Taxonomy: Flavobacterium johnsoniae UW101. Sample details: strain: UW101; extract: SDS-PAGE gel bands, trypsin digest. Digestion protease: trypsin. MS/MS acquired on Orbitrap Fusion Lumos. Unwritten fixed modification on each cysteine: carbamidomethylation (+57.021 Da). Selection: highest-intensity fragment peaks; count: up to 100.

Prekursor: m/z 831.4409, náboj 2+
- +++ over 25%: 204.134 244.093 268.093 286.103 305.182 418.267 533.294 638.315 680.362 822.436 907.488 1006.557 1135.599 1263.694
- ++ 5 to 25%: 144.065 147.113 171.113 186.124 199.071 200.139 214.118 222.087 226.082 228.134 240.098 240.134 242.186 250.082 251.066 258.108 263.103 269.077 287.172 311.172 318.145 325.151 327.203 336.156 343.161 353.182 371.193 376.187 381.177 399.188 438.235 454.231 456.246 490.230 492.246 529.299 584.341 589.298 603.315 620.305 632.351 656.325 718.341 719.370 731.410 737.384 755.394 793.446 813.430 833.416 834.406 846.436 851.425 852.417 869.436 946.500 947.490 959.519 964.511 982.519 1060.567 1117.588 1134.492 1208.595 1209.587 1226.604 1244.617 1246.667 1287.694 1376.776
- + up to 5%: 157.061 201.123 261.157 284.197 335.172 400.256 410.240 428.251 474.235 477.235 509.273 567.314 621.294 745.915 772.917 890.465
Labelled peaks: y1+ = 147.11, y2+ = 204.13, y3+ = 305.18, y4+ = 418.27, y5+ = 533.29, y6+ = 680.36, y7+ = 793.45, y8+ = 907.49, y9+ = 1006.56, y10+ = 1135.60, y11+ = 1263.69, y11++ = 632.35, y12+ = 1376.78, y13++ = 745.92, b2+ = 286.10, b3+ = 399.19, b5+ = 656.33, b6+ = 755.39, b7+ = 869.44, b8+ = 982.52, b10+ = 1244.62, y2-H2O+ = 186.12, y3-H2O+ = 287.17, y4-H2O+ = 400.26, y8-NH3+ = 890.47, y10-H2O+ = 1117.59, y11-NH3+ = 1246.67, b2-H2O+ = 268.09, b2-NH3+ = 269.08, b3-H2O+ = 381.18, b4-H2O+ = 509.27, b5-H2O+ = 638.32, b6-H2O+ = 737.38, b7-H2O+ = 851.43, b7-NH3+ = 852.42, b8-H2O+ = 964.51, b10-H2O+ = 1226.60, a1+ = 144.07, a2+ = 258.11, a3+ = 371.19, parent-H2O++ = 822.44, NI-CO internal = 200.14, VN internal = 214.12, NI internal = 228.13, IK internal = 242.19, FD internal = 263.10, EVN-H2O internal = 325.15, VNI internal = 327.20, EVN internal = 343.16, IFD internal = 376.19, EVNI internal = 456.25, FDIT internal = 477.24, NIFD internal = 490.23
Sequence: [Acetyl]-ENIKEVNIFDITGK
Probability correct: 50%
Alternatives: other [50%]